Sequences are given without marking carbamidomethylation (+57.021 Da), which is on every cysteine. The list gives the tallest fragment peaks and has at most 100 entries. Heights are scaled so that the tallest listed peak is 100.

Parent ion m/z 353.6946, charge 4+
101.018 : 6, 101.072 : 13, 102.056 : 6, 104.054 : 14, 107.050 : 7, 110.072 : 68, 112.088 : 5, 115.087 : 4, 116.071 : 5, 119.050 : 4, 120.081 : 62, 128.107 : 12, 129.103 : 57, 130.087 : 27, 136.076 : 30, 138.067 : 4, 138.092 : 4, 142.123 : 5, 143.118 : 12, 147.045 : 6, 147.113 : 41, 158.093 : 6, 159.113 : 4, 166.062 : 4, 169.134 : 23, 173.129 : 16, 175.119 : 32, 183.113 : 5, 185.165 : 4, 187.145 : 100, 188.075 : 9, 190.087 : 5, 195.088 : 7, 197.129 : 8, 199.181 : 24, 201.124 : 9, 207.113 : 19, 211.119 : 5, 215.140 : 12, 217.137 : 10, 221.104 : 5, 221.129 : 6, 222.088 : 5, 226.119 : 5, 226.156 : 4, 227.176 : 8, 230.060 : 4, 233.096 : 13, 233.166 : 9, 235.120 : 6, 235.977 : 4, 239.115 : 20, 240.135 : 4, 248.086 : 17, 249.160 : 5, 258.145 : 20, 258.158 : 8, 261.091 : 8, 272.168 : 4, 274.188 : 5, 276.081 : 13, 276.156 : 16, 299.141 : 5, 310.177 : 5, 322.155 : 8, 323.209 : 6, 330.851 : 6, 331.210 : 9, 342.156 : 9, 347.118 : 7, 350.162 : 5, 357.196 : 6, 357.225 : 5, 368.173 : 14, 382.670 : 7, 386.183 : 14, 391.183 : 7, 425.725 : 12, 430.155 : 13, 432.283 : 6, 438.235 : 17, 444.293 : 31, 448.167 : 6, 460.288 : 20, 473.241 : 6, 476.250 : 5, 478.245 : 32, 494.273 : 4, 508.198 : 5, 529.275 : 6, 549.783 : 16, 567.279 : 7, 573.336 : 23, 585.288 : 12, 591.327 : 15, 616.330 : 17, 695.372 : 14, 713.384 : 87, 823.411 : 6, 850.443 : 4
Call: VTLFTHPPKDEK
Est. probability: 99%
Runners-up: n/a
Mods: none; Formula: C65H102N16O19; Precursor error: -1.0 ppm; Intensity explained: 41%; Bonds covered: 10 of 11; Protein: Protein FAM83F (FAM83F, Q8NEG4); Protein's organism: Homo sapiens
Matched peaks:
102.056 imm. E
110.072 imm. H
120.081 imm. F
129.103 y1-H2O
130.087 y1-NH3
147.113 y1
173.129 a2
183.113 b2-H2O
201.124 b2
258.145 y2-H2O
276.156 y2
323.209 PPK internal
357.196 y6++
368.173 FTH-H2O internal
386.183 FTH internal
391.183 y3
425.725 y7++
438.235 y11+++
476.250 y8++
549.783 y9++
567.279 PPKDE internal
616.330 y5
695.372 y6-H2O
713.384 y6
850.443 y7

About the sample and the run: Sampled organism(s): Homo sapiens. Recorded for this sample: material: bladder tissue; method: LC-MS/MS, Q Exactive HF. Enzymatic digestion was performed using trypsin. Fragmentation was carried out by HCD.